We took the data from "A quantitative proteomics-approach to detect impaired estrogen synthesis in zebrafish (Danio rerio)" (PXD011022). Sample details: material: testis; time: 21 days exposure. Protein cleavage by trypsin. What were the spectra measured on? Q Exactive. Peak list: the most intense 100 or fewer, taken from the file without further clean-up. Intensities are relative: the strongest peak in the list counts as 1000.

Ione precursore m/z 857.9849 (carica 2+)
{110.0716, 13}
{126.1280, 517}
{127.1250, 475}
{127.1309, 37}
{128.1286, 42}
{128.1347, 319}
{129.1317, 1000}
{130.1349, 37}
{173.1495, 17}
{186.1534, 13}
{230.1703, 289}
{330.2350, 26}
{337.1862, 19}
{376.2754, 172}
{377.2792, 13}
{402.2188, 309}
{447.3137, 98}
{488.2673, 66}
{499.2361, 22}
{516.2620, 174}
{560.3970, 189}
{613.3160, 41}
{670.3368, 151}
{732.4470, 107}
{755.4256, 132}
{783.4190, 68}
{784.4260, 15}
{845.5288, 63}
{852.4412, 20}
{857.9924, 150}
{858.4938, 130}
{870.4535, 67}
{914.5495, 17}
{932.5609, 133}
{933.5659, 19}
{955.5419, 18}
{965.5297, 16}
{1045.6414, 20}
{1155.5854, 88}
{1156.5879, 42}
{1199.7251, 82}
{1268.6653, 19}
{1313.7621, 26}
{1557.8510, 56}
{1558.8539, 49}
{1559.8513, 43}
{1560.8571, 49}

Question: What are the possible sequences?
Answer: (tmt)-GDNPGISIGDIAK(tmt) [99%]

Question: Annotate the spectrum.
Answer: 126.1280 reporter ion; 127.1250 reporter ion; 127.1309 reporter ion; 128.1286 reporter ion; 128.1347 reporter ion; 129.1317 reporter ion; 130.1349 reporter ion; 230.1703 intact tag; 376.2754 y1; 377.2792 y1 isotope; 402.2188 b2; 447.3137 y2; 488.2673 a3; 499.2361 b3-NH3; 516.2620 b3; 560.3970 y3; 613.3160 b4; 670.3368 b5; 732.4470 y5; 755.4256 a6; 783.4190 b6; 784.4260 b6 isotope; 845.5288 y6; 852.4412 b7-H2O; 857.9924 precursor++; 858.4938 precursor++ isotope; 870.4535 b7; 914.5495 y7-H2O; 932.5609 y7; 933.5659 y7 isotope; 965.5297 b8-H2O; 1045.6414 y8; 1155.5854 b10; 1156.5879 b10 isotope; 1199.7251 y10; 1268.6653 b11; 1313.7621 y11

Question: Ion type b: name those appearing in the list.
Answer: b2, b3, b4, b5, b6, b7, b10 and b11.

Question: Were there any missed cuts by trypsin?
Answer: No, none.

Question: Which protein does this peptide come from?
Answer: High mobility group protein B2 (hmgb2a, A0A8M1N808), residues 115 to 127.